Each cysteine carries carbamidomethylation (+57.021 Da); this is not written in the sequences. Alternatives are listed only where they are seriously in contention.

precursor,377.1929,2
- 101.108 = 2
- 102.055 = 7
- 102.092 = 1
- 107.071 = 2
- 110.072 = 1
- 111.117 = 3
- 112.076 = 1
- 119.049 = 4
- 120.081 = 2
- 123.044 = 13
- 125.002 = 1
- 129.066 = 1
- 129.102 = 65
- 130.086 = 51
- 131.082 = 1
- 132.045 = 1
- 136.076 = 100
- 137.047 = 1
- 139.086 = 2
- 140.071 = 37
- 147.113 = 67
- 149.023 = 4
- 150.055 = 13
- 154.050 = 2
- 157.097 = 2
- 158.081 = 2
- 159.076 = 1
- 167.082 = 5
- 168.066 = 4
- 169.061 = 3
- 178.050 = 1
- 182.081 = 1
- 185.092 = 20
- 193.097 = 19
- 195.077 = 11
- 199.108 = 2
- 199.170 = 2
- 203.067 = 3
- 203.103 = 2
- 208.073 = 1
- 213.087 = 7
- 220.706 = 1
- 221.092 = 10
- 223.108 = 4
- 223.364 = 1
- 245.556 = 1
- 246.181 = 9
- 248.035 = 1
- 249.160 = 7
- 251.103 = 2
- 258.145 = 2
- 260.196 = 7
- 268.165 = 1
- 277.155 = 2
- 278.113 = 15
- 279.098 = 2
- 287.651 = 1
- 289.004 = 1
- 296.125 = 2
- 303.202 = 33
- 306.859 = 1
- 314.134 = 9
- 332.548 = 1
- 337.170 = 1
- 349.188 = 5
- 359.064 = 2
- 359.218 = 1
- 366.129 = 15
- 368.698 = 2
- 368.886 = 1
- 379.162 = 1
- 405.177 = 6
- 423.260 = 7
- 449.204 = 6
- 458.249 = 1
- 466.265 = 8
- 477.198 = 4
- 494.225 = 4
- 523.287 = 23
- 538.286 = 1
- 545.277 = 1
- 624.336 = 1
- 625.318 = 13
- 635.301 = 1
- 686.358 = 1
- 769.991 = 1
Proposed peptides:
  ETGYGVK - very strong
Modified residues: none | Calculated mass: 752.3705 Da | Explained intensity: 62% | Bond coverage: 6 of 6 | Species: Mus musculus | Neutral mass: 752.371 Da
Fragment ions:
147.113  y1
246.181  y2
303.202  y3
466.265  y4
523.287  y5
624.336  y6
129.102  y1-H2O
130.086  y1-NH3
213.087  b2-H2O
102.055  a1
203.103  a2
131.082  internal-TG-CO
157.097  internal-GV
159.076  internal-TG
193.097  internal-GY-CO
221.092  internal-GY
278.113  internal-GYG
379.162  internal-TGYG
101.108  imm(K)
136.076  imm(Y)

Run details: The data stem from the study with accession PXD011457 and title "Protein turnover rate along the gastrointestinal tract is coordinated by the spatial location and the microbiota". Sample source (organism): Mus musculus. Conditions of this sample: fraction: SAX fraction pH 3. Cleaved with trypsin. Dissociation method: HCD.